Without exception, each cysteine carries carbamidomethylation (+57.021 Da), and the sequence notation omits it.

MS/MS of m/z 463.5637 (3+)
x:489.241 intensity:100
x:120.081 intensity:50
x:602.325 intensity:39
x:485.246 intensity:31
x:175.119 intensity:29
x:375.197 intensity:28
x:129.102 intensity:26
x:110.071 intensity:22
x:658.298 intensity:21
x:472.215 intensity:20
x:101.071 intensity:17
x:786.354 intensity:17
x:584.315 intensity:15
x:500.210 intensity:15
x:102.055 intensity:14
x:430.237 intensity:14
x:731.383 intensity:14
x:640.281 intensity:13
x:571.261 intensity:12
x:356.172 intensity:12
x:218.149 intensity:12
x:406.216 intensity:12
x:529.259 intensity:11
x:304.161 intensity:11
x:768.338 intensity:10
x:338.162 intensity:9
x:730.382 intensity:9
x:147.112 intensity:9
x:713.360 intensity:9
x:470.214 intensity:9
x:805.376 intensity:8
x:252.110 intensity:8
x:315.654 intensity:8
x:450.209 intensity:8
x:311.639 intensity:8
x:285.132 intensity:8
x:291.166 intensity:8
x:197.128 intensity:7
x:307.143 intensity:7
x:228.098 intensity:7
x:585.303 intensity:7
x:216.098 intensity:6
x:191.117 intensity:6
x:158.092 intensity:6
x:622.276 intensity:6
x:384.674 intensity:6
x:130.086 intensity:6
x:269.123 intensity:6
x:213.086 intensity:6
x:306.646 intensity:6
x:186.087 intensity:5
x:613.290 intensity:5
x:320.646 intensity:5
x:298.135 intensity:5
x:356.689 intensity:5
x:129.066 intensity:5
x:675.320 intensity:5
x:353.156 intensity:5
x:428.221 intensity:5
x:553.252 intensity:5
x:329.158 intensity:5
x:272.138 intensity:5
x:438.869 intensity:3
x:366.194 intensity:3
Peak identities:
102.055 → imm(E)
110.071 → imm(H)
120.081 → imm(F)
129.102 → y1-H2O
130.086 → y1-NH3
147.112 → y1
252.110 → int(GHG)
291.166 → y3
366.194 → y7++
428.221 → y4
485.246 → y5
529.259 → b5
584.315 → y6
622.276 → y12-NH3++
658.298 → b6
731.383 → y7
805.376 → b7
ID: KGDEVEFVGHGSK (prob. 95%)
PTMs: none | Chemical formula: C60H93N17O21 | Precursor error: -2.8 ppm | Matched intensity: 32% | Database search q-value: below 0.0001 | Protein: Elongation factor Tu (NEMVEDRAFT_v1g229673, A7S8T2) | Precursor neutral mass: 1387.669 Da
Apparently also in the isolation window: AFHNTSQINAER (3+, m/z 463.23): y1 175.119, y2 304.161, b3 356.172, y3 375.197, b4 470.214, y4 489.241, b5 571.261, y5 602.325, y6 730.382, b7 786.354

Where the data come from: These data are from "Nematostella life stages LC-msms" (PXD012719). Biological source: Nematostella vectensis. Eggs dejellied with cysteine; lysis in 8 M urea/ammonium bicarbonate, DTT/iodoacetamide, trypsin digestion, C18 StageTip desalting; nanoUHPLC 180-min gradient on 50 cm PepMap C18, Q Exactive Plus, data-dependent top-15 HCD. enzyme=trypsin. Tandem mass spectra were obtained by HCD.